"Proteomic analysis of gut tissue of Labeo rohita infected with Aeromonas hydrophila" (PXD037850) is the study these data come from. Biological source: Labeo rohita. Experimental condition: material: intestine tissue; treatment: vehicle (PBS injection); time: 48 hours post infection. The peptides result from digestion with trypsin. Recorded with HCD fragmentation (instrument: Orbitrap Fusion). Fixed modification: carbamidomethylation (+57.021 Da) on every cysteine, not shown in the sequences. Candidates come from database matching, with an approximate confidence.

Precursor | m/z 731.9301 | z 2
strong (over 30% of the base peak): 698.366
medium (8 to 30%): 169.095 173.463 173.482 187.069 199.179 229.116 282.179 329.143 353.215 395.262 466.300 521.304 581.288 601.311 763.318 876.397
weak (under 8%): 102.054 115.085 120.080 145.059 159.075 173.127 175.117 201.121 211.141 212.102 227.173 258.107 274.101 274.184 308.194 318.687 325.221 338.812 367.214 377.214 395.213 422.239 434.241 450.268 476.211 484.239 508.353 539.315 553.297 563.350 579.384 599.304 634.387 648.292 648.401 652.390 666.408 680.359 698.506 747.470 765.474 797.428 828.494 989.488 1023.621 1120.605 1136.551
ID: LLPALASVPPLSGEV (firm)
Molecular formula: C68H115N15O20; Theoretical neutral mass: 1461.8443 Da; Mass error: +0.9 ppm; Share of listed intensity explained: 53%
Identified fragments: 601.311 [y6] | 698.366 [y7] | 797.428 [y8] | 227.173 [b2] | 395.262 [b4] | 508.353 [b5] | 579.384 [b6] | 666.408 [b7] | 765.474 [b8] | 229.116 [y2-H2O] | 680.359 [y7-H2O] | 648.401 [b7-H2O] | 747.470 [b8-H2O] | 199.179 [a2] | 274.101 [SGE internal] | 282.179 [LPA internal] | 308.194 [PPL internal] | 353.215 [PALA internal] | 484.239 [PLSGE internal] | 539.315 [PALASV internal] | 581.288 [PPLSGE internal] | 102.054 [immonium E]